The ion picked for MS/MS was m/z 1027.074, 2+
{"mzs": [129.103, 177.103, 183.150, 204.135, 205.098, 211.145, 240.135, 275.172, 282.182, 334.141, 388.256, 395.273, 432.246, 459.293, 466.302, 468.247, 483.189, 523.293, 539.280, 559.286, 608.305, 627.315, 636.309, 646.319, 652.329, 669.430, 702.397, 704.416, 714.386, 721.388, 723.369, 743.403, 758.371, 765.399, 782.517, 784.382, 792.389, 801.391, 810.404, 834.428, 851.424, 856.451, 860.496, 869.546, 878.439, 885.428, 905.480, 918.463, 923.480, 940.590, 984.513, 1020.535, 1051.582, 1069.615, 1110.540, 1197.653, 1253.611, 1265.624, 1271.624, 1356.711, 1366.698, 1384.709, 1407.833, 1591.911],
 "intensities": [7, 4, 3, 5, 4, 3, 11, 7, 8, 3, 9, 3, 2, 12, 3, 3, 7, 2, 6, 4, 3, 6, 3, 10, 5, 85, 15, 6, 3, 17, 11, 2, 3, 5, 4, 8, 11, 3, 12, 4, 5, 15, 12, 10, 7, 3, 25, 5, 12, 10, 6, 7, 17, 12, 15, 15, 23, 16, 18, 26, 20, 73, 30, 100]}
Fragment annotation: y16 at 1591.91, y7 at 669.43, b13 at 1384.71, y14 at 1407.83, a13 at 1356.71, b12-H2O at 1253.61, b13-H2O at 1366.70, b12 at 1271.62, b8 at 856.45, y11 at 1069.62, y5 at 459.29, y17^2 at 860.50, y9 at 869.55, y10 at 940.59, b6 at 646.32, y4 at 388.26, int(PIA) at 282.18, y1-H2O at 129.10, y3 at 275.17, y14^2 at 704.42, b9 at 984.51, b12-H2O^2 at 627.32, int(PIQEA) at 539.28, int(PSPIQE) at 652.33, y2 at 204.14, b2 at 205.10, a2 at 177.10, y8 at 782.52, b5 at 559.29, int(PIALA) at 466.30, int(PI-CO) at 183.15, b3 at 334.14, b12^2 at 636.31, int(PI) at 211.15, int(PIQE) at 468.25
Call: GFEKPSPIQEASIPIALAGK (near certain, 99%)
Modifications: none | Formula: C94H153N23O28 | Intensity explained: 69% | Bond coverage: 15 of 19 | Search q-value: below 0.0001 | Taxon: Toxoplasma gondii | Order not fixed by the main ion series: G1-F2, P7-I8, P14-I15, G19-K20

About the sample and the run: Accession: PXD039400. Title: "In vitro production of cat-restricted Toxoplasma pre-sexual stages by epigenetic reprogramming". The study covers Homo sapiens and Toxoplasma gondii RH. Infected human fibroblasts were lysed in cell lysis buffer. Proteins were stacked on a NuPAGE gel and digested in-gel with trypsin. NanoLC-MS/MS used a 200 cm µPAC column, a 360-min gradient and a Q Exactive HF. The sample: strain: RH AP2XII-1 mAID / AP2XI-2 mAID; material: infected human foreskin fibroblast cells; genotype: AP2XII-1 and AP2XI-2 conditional double knockdown (auxin-inducible degron); treatment: indole-3-acetic acid (AP2 depletion); time: 48 h; medium: DMEM with 10% fetal bovine serum. The digesting enzyme was trypsin. Tandem mass spectra were obtained on Q Exactive HF.